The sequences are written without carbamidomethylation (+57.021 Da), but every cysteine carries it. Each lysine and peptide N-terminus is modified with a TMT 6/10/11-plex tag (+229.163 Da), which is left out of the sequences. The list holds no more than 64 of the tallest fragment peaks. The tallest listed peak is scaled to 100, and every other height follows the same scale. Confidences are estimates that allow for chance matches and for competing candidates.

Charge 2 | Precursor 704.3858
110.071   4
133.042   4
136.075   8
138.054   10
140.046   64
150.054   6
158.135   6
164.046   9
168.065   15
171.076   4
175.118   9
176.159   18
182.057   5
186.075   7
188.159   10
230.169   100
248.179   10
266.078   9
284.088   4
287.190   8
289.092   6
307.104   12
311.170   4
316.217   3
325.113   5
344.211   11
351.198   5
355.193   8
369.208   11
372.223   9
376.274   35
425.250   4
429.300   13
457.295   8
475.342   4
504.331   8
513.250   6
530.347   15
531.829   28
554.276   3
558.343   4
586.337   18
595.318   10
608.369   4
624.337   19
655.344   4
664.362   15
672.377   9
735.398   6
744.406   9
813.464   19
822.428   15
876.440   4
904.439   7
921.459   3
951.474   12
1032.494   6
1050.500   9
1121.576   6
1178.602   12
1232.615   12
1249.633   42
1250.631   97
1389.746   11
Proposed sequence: GGIESACQK
Match confidence: 99%
Modified residues: only the fixed ones | Molecular formula: C53[13C]8H104N14[15N]2O19S | Matched intensity: 34% | Precursor neutral mass: 1406.757 Da | Residues whose order the peaks leave open: none
Labelled peaks:
| m/z | ion |
|---|---|
| 133.042 | Imm-C(cam) |
| 230.169 | cleaved tag |
| 287.190 | b_1+ |
| 316.217 | a_2+ |
| 344.211 | b_2+ |
| 376.274 | y_1+ |
| 429.300 | a_3+ |
| 457.295 | b_3+ |
| 504.331 | y_2+ |
| 558.343 | a_4+ |
| 586.337 | b_4+ |
| 664.362 | y_3+ |
| 735.398 | y_4+ |
| 744.406 | b_6+ |
| 822.428 | y_5+ |
| 876.440 | a_7+ |
| 904.439 | b_7+ |
| 951.474 | y_6+ |
| 1032.494 | b_8+ |
| 1121.576 | y_8+ |

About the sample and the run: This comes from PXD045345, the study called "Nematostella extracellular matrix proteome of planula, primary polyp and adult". Derived from Nematostella vectensis. Experimental condition: material: decellularized mesoglea (extracellular matrix). Proteins were proteolysed with trypsin. The spectra were recorded on Q Exactive.